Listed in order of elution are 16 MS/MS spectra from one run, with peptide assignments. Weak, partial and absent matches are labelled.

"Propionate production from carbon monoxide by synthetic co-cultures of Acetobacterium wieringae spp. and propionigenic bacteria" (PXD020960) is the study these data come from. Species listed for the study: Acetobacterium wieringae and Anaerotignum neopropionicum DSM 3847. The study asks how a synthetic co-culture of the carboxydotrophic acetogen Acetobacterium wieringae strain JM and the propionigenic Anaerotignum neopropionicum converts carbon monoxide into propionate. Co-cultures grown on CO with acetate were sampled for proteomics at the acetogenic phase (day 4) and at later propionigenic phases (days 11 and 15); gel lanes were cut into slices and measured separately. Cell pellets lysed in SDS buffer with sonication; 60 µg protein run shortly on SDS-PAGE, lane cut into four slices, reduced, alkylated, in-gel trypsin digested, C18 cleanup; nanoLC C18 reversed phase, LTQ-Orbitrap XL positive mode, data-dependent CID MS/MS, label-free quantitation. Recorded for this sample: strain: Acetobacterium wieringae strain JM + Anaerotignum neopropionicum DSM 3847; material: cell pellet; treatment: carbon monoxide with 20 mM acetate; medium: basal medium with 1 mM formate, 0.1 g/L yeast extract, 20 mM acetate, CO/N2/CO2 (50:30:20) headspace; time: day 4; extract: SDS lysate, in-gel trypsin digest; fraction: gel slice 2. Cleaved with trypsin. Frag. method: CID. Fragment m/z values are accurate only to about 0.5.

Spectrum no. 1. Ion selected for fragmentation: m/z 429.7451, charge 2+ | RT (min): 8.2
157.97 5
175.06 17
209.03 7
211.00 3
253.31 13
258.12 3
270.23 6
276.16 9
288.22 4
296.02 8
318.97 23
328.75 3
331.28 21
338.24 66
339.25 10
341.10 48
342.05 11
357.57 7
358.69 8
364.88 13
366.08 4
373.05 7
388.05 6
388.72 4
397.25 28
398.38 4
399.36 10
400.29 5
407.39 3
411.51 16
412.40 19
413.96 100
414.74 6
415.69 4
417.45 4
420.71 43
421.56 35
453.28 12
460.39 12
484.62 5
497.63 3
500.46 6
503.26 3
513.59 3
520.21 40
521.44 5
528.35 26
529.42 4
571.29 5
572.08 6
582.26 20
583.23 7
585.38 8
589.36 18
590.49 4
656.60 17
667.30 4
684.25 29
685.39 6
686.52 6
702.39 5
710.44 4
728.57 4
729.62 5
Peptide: LREEGVR
Probability correct: 95%
Marked peaks: 420.71 = precursor-H2O²⁺, 684.25 = b6, 528.35 = b4, 331.28 = y3, 589.36 = y5, 175.06 = y1, 253.31 = b2-NH3, 460.39 = y4, 399.36 = b3, 585.38 = b5, 685.39 = b6 M+1, 270.23 = b2, 571.29 = y5-H2O, 529.42 = b4 M+1, 590.49 = y5 M+1

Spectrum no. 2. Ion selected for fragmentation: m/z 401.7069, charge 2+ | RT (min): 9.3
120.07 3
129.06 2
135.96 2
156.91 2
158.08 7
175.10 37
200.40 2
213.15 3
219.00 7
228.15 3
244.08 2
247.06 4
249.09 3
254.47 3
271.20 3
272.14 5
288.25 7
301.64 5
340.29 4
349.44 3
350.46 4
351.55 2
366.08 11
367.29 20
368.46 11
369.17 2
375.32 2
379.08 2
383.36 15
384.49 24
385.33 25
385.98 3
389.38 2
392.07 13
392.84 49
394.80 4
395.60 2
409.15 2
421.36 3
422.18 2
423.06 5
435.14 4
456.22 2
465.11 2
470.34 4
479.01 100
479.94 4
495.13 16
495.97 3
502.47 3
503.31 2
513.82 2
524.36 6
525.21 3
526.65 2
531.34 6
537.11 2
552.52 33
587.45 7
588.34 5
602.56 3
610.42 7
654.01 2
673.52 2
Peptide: EAAENIR
Probability correct: 60%
Marked peaks: 392.84 = precursor-H2O²⁺, 175.10 = y1, 385.33 = y3-NH3, 383.36 = b4-H2O, 288.25 = y2, 158.08 = y1-NH3, 531.34 = y4, 272.14 = b3, 271.20 = y2-NH3, 244.08 = a3

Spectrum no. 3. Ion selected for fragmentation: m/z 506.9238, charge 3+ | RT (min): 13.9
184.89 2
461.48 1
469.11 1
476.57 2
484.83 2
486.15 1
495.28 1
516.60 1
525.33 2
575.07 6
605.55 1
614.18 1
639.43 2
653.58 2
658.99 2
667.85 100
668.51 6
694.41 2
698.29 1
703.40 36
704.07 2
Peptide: IAGEVQMGKETAER
Probability correct: 99%
Marked peaks: 667.85 = y12²⁺, 703.40 = y13²⁺, 575.07 = y10²⁺, 658.99 = y12-H2O²⁺, 525.33 = y9²⁺

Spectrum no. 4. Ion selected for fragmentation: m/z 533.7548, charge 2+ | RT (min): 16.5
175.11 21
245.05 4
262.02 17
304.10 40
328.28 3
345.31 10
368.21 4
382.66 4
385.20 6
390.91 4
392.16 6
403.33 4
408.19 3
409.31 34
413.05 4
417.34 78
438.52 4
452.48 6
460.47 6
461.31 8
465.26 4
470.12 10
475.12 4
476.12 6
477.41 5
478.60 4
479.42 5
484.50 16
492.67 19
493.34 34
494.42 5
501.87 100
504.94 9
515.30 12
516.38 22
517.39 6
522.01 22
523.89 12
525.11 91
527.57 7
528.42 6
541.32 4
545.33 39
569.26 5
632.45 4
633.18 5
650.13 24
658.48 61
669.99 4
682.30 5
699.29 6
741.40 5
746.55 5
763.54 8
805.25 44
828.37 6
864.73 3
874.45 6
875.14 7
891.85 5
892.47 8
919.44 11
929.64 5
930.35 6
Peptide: M(ox)NM(ox)LQLER
Probability correct: 99%
Marked peaks: 525.11 = precursor-H2O²⁺, 417.34 = y3, 658.48 = y5, 805.25 = y6, 304.10 = y2, 545.33 = y4, 409.31 = b3, 650.13 = b5, 522.01 = b4, 175.11 = y1, 262.02 = b2, 919.44 = y7, 892.47 = b7, 763.54 = b6, 392.16 = b3-NH3, 874.45 = b7-H2O, 633.18 = b5-NH3, 245.05 = b2-NH3

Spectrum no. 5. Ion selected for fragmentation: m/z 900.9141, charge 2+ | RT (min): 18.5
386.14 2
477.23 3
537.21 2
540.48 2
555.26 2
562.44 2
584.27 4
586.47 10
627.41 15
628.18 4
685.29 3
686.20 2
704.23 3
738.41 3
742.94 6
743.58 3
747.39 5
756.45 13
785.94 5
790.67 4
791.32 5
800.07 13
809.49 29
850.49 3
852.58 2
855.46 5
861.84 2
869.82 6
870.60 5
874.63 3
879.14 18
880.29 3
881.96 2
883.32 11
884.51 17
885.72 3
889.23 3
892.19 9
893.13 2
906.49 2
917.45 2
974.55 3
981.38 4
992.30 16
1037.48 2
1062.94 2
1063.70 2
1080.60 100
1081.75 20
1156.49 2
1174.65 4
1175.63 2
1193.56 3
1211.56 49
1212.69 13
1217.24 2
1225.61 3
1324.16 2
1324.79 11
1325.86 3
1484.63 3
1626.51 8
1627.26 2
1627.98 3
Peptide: none found

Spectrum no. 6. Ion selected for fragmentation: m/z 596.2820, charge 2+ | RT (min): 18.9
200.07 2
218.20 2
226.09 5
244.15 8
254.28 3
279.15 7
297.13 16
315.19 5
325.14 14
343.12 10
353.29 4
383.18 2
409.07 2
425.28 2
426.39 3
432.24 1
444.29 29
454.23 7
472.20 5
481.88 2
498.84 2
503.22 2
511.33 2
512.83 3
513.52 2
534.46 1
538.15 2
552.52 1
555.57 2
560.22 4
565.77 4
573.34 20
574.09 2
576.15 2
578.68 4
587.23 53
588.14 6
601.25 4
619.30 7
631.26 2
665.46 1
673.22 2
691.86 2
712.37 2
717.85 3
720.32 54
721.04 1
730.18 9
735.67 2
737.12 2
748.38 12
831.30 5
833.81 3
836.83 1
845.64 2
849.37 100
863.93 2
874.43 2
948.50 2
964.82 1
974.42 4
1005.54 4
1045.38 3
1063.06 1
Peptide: ADGVEFEPEAK
Probability correct: 99%
Marked peaks: 849.37 = y7, 720.32 = y6, 587.23 = precursor-H2O²⁺, 444.29 = y4, 573.34 = y5, 325.14 = b4-H2O, 748.38 = b7, 343.12 = b4, 244.15 = b3, 619.30 = b6, 454.23 = b5-H2O, 472.20 = b5, 315.19 = a4, 226.09 = b3-H2O, 1005.54 = y9, 974.42 = b9, 601.25 = b6-H2O, 1045.38 = b10, 218.20 = y2, 425.28 = y7²⁺

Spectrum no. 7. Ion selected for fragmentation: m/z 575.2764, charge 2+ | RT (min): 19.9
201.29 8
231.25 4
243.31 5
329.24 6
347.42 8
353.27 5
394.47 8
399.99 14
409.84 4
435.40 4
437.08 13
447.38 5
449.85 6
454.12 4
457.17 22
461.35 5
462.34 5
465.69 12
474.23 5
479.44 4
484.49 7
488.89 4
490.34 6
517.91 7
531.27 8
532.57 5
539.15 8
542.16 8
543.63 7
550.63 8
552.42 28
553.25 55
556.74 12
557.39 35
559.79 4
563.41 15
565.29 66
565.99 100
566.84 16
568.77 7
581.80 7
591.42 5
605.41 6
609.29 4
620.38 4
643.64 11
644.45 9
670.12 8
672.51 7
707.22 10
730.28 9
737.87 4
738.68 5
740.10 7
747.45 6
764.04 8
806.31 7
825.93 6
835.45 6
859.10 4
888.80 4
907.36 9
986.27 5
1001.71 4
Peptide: unidentified

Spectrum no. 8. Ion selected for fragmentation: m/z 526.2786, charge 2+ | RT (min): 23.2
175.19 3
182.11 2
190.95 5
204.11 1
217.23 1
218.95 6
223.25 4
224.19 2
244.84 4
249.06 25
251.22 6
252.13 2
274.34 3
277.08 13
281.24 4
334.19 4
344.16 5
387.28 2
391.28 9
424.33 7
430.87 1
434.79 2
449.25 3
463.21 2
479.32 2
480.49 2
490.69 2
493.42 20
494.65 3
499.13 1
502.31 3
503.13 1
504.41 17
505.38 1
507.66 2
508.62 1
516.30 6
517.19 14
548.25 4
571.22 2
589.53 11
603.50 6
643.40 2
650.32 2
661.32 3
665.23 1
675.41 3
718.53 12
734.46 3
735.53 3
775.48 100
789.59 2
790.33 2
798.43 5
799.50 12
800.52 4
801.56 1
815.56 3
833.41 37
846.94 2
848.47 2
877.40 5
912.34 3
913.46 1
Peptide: no reliable match

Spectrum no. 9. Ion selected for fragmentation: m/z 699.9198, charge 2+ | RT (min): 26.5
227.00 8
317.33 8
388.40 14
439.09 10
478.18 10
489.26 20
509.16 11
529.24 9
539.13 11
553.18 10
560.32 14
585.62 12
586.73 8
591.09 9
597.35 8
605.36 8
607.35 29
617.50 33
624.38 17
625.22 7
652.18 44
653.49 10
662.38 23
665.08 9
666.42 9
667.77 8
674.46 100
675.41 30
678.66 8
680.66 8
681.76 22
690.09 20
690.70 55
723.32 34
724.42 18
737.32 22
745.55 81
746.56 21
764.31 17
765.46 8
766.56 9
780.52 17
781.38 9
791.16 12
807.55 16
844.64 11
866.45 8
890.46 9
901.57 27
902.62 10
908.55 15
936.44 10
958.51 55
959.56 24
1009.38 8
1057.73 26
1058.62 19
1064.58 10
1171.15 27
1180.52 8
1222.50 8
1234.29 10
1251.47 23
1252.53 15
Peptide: IIVIGAVAGGTSAAAK
Probability correct: 45%
Marked peaks: 690.70 = precursor-H2O²⁺, 662.38 = y8, 737.32 = b8, 439.09 = b4, 666.42 = b7, 605.36 = y7, 227.00 = b2

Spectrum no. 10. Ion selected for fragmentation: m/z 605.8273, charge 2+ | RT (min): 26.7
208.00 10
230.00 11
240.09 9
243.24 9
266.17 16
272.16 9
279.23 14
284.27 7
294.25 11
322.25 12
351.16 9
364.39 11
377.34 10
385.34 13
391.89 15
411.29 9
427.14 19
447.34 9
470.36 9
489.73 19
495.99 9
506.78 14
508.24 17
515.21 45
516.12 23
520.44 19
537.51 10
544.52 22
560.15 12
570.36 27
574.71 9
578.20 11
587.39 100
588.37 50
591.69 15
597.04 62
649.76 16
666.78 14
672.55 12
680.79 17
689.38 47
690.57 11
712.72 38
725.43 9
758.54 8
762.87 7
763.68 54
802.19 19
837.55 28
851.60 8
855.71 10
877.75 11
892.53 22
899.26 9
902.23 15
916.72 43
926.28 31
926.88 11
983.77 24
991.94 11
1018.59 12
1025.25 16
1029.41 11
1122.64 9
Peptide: unassigned

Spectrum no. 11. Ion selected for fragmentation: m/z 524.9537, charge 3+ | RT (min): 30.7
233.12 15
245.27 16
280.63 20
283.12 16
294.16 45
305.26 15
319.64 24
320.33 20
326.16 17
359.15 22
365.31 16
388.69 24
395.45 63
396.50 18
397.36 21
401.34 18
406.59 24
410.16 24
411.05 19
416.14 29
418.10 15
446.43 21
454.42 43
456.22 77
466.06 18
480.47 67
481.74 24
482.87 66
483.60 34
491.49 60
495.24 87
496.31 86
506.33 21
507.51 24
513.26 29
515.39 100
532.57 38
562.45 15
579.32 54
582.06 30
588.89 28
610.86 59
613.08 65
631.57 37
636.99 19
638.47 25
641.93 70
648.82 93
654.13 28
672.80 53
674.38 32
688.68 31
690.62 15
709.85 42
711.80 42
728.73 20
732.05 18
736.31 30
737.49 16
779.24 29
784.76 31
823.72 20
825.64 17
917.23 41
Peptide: TPVVITPHFAEFSK
Probability correct: 40%
Marked peaks: 491.49 = y13³⁺, 532.57 = b10²⁺ or y9²⁺, 736.31 = y13²⁺, 588.89 = y10²⁺, 638.47 = y11²⁺, 481.74 = y8²⁺, 397.36 = b4

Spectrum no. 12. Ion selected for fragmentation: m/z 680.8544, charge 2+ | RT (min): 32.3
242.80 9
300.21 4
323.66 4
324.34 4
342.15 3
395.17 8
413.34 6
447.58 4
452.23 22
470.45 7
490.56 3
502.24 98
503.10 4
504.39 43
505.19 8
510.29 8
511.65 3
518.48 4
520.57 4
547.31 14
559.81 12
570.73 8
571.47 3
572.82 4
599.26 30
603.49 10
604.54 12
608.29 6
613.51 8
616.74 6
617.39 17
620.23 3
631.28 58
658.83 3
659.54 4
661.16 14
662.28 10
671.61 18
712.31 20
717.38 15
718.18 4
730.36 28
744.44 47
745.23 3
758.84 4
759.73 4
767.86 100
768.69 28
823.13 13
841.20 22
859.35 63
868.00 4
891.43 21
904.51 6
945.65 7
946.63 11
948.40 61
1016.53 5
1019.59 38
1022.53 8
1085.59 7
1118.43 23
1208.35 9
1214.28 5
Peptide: EIVAGFLEPEEK
Probability correct: 99%
Marked peaks: 502.24 = y4, 859.35 = b8, 948.40 = y8, 631.28 = y5, 744.44 = y6, 1019.59 = y9, 599.26 = b6-H2O, 730.36 = b7, 1118.43 = y10, 452.23 = b5-H2O, 891.43 = y7, 712.31 = b7-H2O, 671.61 = precursor-H2O²⁺, 617.39 = b6, 559.81 = y10²⁺, 395.17 = b4-H2O, 510.29 = y9²⁺, 1085.59 = b10, 470.45 = b5, 413.34 = b4, 324.34 = b3-H2O, 503.10 = y4 M+1, 342.15 = b3

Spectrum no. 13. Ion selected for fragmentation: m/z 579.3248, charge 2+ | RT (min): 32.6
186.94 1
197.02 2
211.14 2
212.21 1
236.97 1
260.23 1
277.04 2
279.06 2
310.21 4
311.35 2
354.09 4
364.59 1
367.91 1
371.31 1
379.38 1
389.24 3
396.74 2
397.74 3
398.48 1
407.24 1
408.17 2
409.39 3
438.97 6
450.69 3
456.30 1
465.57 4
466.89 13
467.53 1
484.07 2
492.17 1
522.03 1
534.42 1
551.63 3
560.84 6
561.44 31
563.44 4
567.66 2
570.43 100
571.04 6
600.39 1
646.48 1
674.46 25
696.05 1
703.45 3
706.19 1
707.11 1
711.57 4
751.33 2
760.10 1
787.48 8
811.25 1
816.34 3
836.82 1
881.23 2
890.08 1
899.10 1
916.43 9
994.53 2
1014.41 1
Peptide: QLEILGDELK
Probability correct: 90%
Marked peaks: 570.43 = precursor-H2O²⁺, 561.44 = y5, 674.46 = y6, 916.43 = y8, 787.48 = y7, 354.09 = b3-NH3, 389.24 = y3, 751.33 = b7-H2O

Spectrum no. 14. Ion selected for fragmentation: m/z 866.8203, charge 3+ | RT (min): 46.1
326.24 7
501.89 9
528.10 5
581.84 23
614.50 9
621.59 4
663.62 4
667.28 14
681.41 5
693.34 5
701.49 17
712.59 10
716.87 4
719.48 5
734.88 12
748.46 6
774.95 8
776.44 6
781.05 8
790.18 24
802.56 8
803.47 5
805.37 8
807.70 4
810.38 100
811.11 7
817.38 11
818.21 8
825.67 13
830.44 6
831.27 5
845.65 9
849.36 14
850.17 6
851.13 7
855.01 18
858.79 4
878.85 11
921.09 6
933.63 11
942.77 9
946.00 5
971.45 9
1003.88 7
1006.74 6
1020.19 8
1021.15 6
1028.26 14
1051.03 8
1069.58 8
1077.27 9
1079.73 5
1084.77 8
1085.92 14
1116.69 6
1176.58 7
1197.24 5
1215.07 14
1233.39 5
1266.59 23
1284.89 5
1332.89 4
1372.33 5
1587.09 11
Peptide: AVPADVIVIAAGVRPAFNFTQGSGIK
Probability correct: 40%
Marked peaks: 810.38 = y24³⁺, 790.18 = y15²⁺, 1266.59 = y12, 667.28 = b14²⁺, 1215.07 = y24²⁺, 825.67 = y16²⁺, 1069.58 = b21²⁺, 781.05 = y15-H2O²⁺, 1176.58 = b13, 946.00 = b19-H2O²⁺, 1332.89 = b14

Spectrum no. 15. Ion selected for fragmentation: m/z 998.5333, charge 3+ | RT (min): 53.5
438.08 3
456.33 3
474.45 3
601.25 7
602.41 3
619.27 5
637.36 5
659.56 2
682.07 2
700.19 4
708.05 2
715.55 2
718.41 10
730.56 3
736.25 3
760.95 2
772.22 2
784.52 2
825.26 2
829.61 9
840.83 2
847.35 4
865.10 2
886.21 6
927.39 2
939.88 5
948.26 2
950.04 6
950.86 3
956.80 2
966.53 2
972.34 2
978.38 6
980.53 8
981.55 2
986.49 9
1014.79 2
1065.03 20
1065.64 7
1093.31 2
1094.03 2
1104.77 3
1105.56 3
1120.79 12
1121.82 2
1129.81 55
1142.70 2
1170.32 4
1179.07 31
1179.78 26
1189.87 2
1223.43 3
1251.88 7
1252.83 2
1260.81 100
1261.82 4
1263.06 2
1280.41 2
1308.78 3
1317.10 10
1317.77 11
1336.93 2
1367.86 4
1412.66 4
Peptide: TGTTLYVETEQLDSTVLENALIEAVKR
Probability correct: 99%
Marked peaks: 1260.81 = y22²⁺, 1129.81 = y20²⁺, 1179.07 = y21²⁺, 1065.03 = y19²⁺, 1120.79 = y20-H2O²⁺, 1317.10 = y23²⁺, 718.41 = b7-H2O, 829.61 = y15²⁺, 950.04 = y17²⁺, 886.21 = y16²⁺, 619.27 = b6-H2O, 637.36 = b6, 847.35 = b8-H2O, 1367.86 = y24²⁺, 1223.43 = b11, 474.45 = b5, 736.25 = b7, 1014.79 = y18²⁺, 715.55 = y6, 772.22 = y14²⁺, 1142.70 = y10, 966.53 = b9

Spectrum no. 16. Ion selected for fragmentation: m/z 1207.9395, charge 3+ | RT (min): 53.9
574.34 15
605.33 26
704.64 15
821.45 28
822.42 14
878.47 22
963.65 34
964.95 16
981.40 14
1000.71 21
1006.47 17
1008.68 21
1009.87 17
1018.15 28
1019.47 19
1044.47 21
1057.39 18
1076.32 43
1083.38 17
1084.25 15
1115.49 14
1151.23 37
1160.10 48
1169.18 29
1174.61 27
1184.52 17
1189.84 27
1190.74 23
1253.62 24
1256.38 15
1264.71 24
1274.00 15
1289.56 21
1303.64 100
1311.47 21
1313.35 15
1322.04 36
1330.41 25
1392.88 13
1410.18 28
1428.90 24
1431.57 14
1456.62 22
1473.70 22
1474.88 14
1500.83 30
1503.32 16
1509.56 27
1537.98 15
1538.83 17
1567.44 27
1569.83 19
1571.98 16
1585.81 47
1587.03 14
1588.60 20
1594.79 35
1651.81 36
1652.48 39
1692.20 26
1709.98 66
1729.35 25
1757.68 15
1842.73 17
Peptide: EVDSLQSEIDRIAESTNFNGINLLDGSVGSTGVGK
Probability correct: 90%
Marked peaks: 1303.64 = y14, 1709.98 = b33²⁺, 1160.10 = b21²⁺, 1585.81 = b14, 1076.32 = y12, 1151.23 = b21-H2O²⁺, 963.65 = y11, 1018.15 = b18²⁺, 1189.84 = y13, 1509.56 = b28²⁺, 605.33 = y7, 1330.41 = b24²⁺, 1729.35 = b34-H2O²⁺, 1264.71 = b23-H2O²⁺, 1253.62 = y25²⁺, 1190.74 = y13 M+1, 1473.70 = y16, 1456.62 = b13, 1311.47 = y26²⁺, 1019.47 = y21²⁺, 1537.98 = b29²⁺, 1274.00 = b23²⁺, 704.64 = y8, 1474.88 = y16 M+1